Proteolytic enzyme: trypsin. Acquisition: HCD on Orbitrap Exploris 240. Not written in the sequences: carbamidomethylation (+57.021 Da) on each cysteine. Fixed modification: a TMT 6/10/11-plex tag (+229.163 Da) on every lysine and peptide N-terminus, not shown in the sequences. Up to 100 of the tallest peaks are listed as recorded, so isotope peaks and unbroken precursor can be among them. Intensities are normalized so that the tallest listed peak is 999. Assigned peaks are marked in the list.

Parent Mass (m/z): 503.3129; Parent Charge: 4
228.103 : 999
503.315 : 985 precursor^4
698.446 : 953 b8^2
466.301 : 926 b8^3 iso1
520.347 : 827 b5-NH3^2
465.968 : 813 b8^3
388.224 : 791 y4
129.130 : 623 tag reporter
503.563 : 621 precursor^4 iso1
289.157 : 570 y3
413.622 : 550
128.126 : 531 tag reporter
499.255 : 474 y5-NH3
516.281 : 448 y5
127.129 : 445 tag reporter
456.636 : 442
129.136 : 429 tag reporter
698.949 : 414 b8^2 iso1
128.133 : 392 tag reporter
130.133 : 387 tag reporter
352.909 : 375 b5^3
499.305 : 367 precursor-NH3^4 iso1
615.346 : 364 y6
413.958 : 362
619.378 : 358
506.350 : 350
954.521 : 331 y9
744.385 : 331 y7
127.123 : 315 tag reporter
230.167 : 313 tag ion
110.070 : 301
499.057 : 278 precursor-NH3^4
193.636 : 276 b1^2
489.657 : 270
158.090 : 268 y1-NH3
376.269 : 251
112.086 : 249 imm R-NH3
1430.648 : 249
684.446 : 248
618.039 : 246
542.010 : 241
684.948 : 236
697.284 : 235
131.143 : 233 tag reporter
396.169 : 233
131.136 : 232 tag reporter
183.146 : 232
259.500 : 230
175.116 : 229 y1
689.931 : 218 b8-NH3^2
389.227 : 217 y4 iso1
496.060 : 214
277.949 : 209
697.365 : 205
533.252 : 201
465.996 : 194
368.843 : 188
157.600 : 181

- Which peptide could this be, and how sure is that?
  RILSKPIEVQVGGR (confidence 99%)

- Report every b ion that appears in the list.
  b1, b5 and b8.

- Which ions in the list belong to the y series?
  y1, y3, y4, y5, y6, y7 and y9.

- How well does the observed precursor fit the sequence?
  The error is -14.4 ppm, given a calculated m/z of 503.3202.

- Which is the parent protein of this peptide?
  Probable ATP-dependent RNA helicase DDX46 (Ddx46, Q569Z5), residues 573 to 586.